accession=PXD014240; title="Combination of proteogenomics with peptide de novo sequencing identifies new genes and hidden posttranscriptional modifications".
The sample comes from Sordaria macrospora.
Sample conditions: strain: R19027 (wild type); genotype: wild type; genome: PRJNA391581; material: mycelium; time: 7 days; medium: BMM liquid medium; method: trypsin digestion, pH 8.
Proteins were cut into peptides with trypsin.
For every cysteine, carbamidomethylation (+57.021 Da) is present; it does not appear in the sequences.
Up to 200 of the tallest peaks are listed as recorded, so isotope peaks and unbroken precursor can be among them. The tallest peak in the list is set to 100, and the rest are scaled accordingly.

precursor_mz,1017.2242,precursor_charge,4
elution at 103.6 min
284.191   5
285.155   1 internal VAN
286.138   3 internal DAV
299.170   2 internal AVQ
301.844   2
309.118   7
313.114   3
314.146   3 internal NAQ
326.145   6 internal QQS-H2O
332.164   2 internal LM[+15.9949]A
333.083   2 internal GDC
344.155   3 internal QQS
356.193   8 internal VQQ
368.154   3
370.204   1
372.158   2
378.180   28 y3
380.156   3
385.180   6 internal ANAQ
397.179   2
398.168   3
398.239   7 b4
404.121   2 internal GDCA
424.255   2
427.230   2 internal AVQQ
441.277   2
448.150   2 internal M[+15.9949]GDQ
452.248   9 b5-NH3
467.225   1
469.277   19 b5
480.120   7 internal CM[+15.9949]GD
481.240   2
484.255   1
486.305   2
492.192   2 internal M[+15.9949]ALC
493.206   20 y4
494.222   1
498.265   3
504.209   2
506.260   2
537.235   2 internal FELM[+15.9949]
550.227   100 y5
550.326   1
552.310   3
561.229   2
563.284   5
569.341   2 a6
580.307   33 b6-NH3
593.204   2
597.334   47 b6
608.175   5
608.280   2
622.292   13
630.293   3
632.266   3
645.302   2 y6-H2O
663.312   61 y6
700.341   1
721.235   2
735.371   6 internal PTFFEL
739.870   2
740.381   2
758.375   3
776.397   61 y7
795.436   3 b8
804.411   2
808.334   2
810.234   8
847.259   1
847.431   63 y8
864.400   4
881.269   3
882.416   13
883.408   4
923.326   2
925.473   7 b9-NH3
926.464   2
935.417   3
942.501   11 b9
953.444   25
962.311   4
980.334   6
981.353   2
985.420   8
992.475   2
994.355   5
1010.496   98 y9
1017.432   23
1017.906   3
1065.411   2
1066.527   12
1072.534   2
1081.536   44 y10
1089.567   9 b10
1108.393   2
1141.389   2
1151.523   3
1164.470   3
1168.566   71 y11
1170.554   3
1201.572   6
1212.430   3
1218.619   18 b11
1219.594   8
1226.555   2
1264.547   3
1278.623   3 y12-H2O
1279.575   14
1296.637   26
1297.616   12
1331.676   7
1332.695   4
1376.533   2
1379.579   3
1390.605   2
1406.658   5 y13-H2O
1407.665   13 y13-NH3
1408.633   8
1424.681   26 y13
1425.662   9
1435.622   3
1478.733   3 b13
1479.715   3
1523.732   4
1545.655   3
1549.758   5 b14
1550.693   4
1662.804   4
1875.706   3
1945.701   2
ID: LVANAQPTFFELM[+15.9949]ALCM[+15.9949]GDQSDAVQQSAYALLGDCAK, 0.99
Calculated mass: 4064.8628 Da; Mass error: +1.2 ppm; Backbone bonds with an ion: 19 of 36; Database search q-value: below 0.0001; Protein match: Importin N-terminal domain-containing protein (SMACR_02551, A0A8S8ZGY0); Precursor neutral mass: 4064.868 Da